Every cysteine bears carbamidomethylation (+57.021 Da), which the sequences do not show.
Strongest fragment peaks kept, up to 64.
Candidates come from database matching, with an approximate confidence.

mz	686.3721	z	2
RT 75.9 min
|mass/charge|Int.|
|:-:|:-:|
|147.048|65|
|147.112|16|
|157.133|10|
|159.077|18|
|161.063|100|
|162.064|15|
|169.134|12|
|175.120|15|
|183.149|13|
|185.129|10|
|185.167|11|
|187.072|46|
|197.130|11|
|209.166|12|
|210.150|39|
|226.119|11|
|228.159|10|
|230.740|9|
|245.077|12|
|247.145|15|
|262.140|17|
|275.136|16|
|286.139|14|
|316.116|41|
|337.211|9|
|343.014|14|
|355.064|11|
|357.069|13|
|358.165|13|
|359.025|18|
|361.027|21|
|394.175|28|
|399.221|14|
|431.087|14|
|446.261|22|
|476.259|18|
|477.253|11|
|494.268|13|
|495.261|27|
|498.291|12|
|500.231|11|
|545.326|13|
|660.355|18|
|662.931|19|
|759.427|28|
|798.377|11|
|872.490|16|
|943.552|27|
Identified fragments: 147.112 -> y1+ +K, 262.140 -> y2+ +D, 446.261 -> y4+ +AL, 545.326 -> y5+ +V, 660.355 -> y6+ +D, 759.427 -> y7+ +V, 943.552 -> y9+ +AL, 187.072 -> b2+ +AD, 316.116 -> b3+ +E, 500.231 -> b5+ +LA, 159.077 -> a2+, 286.139 -> DVA internal, 399.221 -> ALVD internal
Sequence: ADELALVDVALDK - firm, 99%
Elemental formula: C60H102N14O22
Share of listed intensity explained: 30%
Neutral mass: 1370.730 Da
Peptide ends: one end was not made by the enzyme
Order not shown by the fragments: A1-D2, A10-L11

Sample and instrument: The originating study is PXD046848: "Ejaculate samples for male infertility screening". This sample is of Homo sapiens origin. Sample conditions: material: whole ejaculate; clinical group: healthy normozoospermic fertile. Digestion enzyme: trypsin. For these measurements the instrument was Q Exactive HF.